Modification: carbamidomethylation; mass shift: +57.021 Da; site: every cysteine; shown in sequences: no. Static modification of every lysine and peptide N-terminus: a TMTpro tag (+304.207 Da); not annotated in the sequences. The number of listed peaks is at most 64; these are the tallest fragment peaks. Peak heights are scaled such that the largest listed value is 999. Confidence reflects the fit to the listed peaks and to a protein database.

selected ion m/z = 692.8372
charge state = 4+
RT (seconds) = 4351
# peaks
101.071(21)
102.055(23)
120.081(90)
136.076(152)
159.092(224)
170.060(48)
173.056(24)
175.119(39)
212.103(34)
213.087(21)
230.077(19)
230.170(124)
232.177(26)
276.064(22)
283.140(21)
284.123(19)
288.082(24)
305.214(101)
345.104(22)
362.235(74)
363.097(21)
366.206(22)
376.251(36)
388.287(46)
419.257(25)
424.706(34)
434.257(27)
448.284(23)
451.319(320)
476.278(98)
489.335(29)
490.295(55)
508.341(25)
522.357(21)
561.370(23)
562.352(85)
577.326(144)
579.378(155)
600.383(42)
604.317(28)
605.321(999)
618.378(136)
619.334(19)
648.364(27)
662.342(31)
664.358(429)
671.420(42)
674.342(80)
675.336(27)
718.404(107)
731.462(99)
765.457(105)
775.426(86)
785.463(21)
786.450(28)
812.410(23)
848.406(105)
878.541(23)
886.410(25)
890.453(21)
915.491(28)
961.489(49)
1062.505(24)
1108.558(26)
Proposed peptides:
1) GGADLGN[Deamidated]GDTTCDSYTLWQK, probability 98%
Modified residues: deamidation on N7
Elemental formula: C106[13C]14H184N26[15N]4O42S
Theoretical neutral mass: 2767.3256 Da
Mass error: -2.1 ppm
Explained intensity: 58%
Bond coverage: 12 of 19
Stretches of unproven order: G8-D9, T10-T16
Fragment assignments: b4 = 605.321, y1 = 451.319, W immonium = 159.092, y2 = 579.378, Y immonium = 136.076, a4 = 577.326, b5 = 718.404, y3 = 765.457, cleaved tag = 305.214, b6 = 775.426, y2-NH3 = 562.352, b1 = 362.235, b3 = 490.295, b2 = 419.257, internal N[Deamidated]GD = 288.082, b9 = 1062.505, internal GN[Deamidated] = 173.056, y2-H2O = 561.370, y4 = 878.541, internal CD = 276.064, internal GN[Deamidated]GD = 345.104, Q immonium = 101.071, internal CDS = 363.097, b7 = 890.453, internal GN[Deamidated]G = 230.077

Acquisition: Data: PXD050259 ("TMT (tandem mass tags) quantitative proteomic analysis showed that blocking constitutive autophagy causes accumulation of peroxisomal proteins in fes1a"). The analysed material came from Arabidopsis thaliana. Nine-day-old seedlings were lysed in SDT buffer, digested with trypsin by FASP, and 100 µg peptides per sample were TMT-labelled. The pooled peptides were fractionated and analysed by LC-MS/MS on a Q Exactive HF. Sample conditions: material: seedlings; medium: MS solid medium. The protein sample was treated with trypsin for digestion. Recorded with HCD fragmentation (instrument: Q Exactive HF).